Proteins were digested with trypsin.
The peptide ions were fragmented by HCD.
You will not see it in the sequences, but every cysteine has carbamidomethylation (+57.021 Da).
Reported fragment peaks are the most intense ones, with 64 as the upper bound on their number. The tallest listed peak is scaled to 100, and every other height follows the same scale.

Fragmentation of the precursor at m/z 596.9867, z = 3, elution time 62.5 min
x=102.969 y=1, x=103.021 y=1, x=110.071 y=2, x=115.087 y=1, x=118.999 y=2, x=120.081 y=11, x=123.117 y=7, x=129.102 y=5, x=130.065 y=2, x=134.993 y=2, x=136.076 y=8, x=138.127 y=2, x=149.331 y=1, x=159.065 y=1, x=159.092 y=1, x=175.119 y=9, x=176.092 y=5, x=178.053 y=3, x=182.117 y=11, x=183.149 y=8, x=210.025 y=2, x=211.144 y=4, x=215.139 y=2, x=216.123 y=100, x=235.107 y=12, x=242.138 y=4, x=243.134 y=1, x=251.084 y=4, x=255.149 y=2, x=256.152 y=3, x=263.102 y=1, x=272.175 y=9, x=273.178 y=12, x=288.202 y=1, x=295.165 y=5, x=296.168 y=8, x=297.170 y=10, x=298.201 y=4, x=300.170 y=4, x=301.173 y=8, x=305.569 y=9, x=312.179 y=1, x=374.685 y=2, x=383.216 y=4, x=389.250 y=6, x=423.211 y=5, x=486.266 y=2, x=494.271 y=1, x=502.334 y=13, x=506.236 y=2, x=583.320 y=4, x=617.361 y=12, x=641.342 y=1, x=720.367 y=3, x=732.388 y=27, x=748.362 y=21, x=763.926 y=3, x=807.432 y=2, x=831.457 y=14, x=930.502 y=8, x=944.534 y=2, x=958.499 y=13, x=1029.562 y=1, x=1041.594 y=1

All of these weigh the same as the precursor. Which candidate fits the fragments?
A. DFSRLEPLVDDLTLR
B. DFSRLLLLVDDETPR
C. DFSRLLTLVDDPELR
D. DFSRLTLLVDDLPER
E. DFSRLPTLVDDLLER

Chosen: A (DFSRLEPLVDDLTLR). Looking at matched b and y ions, we get 16 for A, 5 for B, 5 for C, 5 for D and 6 for E.

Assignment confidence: very strong, 99%
Interpreted peaks:
imm F: 120.08
y1: 175.12
a2: 235.11
b2: 263.10
y2: 288.20
b6^2+: 374.69
y3: 389.25
b7^2+: 423.21
int(SRLE): 486.27
y4: 502.33
b4: 506.24
y5: 617.36
a6: 720.37
y6: 732.39
b6: 748.36
y13^2+: 763.93
y7: 831.46
a8: 930.50
y8: 944.53
b8: 958.50
y9: 1041.59